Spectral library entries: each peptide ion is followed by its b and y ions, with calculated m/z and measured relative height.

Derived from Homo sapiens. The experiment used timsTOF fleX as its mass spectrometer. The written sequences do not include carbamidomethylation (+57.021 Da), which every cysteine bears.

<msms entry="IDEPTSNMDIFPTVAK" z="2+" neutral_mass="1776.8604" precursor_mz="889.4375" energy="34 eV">
<x>358.161 515.319 556.261 643.293 662.387 757.336 775.471 888.377 890.498 1021.539 1116.488 1135.582 1560.725</x>
<rel_int>7 80 28 33 100 20 16 55 19 56 30 45 33</rel_int>
<annotation>"b3" "y5" "b5" "b6" "y6" "b7" "y7" "b8" "y8" "y9" "b10" "y10" "b14"</annotation>
</msms>

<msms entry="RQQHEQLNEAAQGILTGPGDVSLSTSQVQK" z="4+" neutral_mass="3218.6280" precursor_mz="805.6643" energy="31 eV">
<x>502.298 550.284 589.330 596.314 653.318 673.352 690.378 701.862 717.348 745.858 752.386 777.410 802.400 807.386 808.928 858.942 890.494 909.466 937.977 977.526 1072.528 1122.062 1163.555 1165.578 1191.622 1222.120 1248.643 1402.717 1503.765</x>
<rel_int>10 66 70 44 58 100 59 96 50 54 46 69 83 78 49 77 24 55 43 52 80 37 56 54 10 20 45 50 7</rel_int>
<annotation>"y4" "b4" "y5" "y11 2+" "b11 2+" "y13 2+" "y6" "y14 2+" "b12 2+" "b13 2+" "y15 2+" "y7" "b14 2+" "b6" "y16 2+" "b15 2+" "y8" "b16 2+" "b17 2+" "y9" "b20 2+" "b21 2+" "b9" "b22 2+" "y11" "b23 2+" "y12" "y14" "y15"</annotation>
</msms>

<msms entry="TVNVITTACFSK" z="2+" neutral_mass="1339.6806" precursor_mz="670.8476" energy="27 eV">
<x>414.235 527.319 729.414 814.376 927.460 960.482 1026.529 1107.550 1140.572</x>
<rel_int>14 15 100 93 72 49 76 12 61</rel_int>
<annotation>"b4" "b5" "b7" "y7" "y8" "b9" "y9" "b10" "y10"</annotation>
</msms>

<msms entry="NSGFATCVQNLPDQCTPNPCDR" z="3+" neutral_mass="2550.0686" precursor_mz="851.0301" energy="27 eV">
<x>450.177 477.209 547.229 578.257 661.272 680.274 736.816 738.288 758.325 793.838 837.356 857.867 859.373 907.401 965.415 987.417 1019.403 1037.941 1073.459 1079.458 1175.504 1192.542 1359.542</x>
<rel_int>18 11 49 19 9 100 27 15 26 17 6 62 15 20 15 29 15 28 48 16 23 20 17</rel_int>
<annotation>"y3" "b5" "y4" "b6" "y5" "y11 2+" "y12 2+" "b7" "y6" "y13 2+" "b8" "y14 2+" "y7" "y15 2+" "b9" "y16 2+" "y8" "y17 2+" "y18 2+" "b10" "y20 2+" "b11" "y11"</annotation>
</msms>

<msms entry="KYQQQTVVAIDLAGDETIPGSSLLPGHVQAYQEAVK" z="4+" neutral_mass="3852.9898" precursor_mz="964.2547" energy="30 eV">
<x>637.841 694.383 729.901 815.925 876.457 880.447 930.971 940.997 987.513 997.539 1048.063 1112.584 1170.098 1198.608</x>
<rel_int>49 8 99 69 51 100 34 44 46 94 83 50 50 21</rel_int>
<annotation>"b11 2+" "b12 2+" "b13 2+" "b15 2+" "b7" "b16 2+" "b17 2+" "y18 2+" "b18 2+" "y19 2+" "y20 2+" "y21 2+" "y22 2+" "y23 2+"</annotation>
</msms>

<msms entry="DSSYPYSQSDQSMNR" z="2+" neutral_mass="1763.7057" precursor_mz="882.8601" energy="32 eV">
<x>453.162 550.214 800.310 837.352 965.411 1052.443 1312.559</x>
<rel_int>100 36 94 48 17 81 58</rel_int>
<annotation>"b4" "b5" "b7" "y7" "y8" "y9" "y11"</annotation>
</msms>

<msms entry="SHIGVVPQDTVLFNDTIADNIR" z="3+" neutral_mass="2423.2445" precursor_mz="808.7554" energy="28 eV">
<x>401.725 402.246 494.272 517.273 517.767 567.301 588.310 589.794 593.341 623.843 646.336 697.377 701.394 746.394 754.399 802.442 803.907 811.912 818.452 862.436 916.463 917.469 918.978 954.497 965.997 1012.010 1031.512 1034.526 1069.032 1125.574 1133.595 1178.580 1246.679 1291.664 1491.780</x>
<rel_int>60 52 30 69 51 72 50 100 62 77 67 77 21 83 6 40 52 33 47 84 62 33 64 71 50 65 38 41 39 37 16 36 14 21 29</rel_int>
<annotation>"y7 2+" "y3" "b5" "y4" "b10 2+" "b11 2+" "y5" "y10 2+" "b6" "b12 2+" "y11 2+" "b13 2+" "y6" "y13 2+" "b14 2+" "y7" "y14 2+" "b15 2+" "b8" "b16 2+" "y16 2+" "y8" "b17 2+" "b18 2+" "y17 2+" "b19 2+" "y9" "b10" "b20 2+" "b21 2+" "b11" "y10" "b12" "y11" "y13"</annotation>
</msms>

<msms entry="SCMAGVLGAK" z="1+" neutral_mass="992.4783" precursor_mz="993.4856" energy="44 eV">
<x>275.171 388.255 544.345 606.237 847.380</x>
<rel_int>22 72 100 45 33</rel_int>
<annotation>"y3" "y4" "y6" "b6" "b9"</annotation>
</msms>

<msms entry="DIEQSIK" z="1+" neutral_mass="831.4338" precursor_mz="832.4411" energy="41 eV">
<x>229.118 358.161 475.287 486.219 573.251 604.330 686.336 717.414</x>
<rel_int>100 74 61 67 52 41 57 66</rel_int>
<annotation>"b2" "b3" "y4" "b4" "b5" "y5" "b6" "y6"</annotation>
</msms>

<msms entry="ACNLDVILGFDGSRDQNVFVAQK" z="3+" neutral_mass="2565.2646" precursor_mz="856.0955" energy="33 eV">
<x>232.075 346.118 346.211 459.202 574.229 673.297 674.852 732.365 786.381 805.900 834.410 890.952 899.466 933.515 947.495 956.487 997.029 1054.542 1061.505 1103.555 1111.039 1111.084 1146.557 1168.106 1218.582</x>
<rel_int>32 27 25 20 24 42 30 53 29 31 100 60 29 17 66 4 31 62 50 9 24 33 17 50 19</rel_int>
<annotation>"b2" "b3" "y6 2+" "b4" "b5" "b6" "y12 2+" "y13 2+" "b7" "y14 2+" "y15 2+" "y16 2+" "b8" "y8" "y17 2+" "b9" "y18 2+" "y19 2+" "b19 2+" "b10" "b20 2+" "y20 2+" "b21 2+" "y21 2+" "b11"</annotation>
</msms>